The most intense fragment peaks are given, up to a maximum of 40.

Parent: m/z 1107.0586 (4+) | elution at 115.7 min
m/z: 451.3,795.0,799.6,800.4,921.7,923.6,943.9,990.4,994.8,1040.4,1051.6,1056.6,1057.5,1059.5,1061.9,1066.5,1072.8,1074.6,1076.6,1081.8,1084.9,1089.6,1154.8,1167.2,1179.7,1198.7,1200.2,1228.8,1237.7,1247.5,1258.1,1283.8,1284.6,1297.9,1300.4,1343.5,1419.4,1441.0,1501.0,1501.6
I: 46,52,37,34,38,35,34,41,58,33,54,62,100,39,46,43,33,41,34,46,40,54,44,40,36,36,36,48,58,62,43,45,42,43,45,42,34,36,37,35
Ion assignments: 451.3: y1, 799.6: b5, 1081.8: y6, 1228.8: b19-H2O(2+), 1237.7: b19(2+), 1501.6: b24(2+)
What it could be: {"[+304.2071]-ATPPQIVN[+0.9840]GDQYC[+57.0215]GDYELFVEAVEQNTLQEFLK[+304.2071]": 0.40, "[+304.2071]-ATPPQIVNGDQYC[+57.0215]GDYELFVEAVEQN[+0.9840]TLQEFLK[+304.2071]": 0.15, "other": 0.45}
These differ only in where the modification sits.
Neutral mass: 4424.205 Da

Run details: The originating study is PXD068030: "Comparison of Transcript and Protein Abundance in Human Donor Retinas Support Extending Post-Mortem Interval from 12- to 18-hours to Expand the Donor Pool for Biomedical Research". The material is from Homo sapiens. The sample: material: retina (macular punch inferior to fovea); mixed in multiplex: post-mortem interval 12 h and 18 h, 7 donors; fraction: high pH fraction 24% acetonitrile. enzyme=trypsin. Fragment spectra were generated by CID and measured on Orbitrap Eclipse. Fragments were measured at unit resolution, so match them within 0.5 m/z.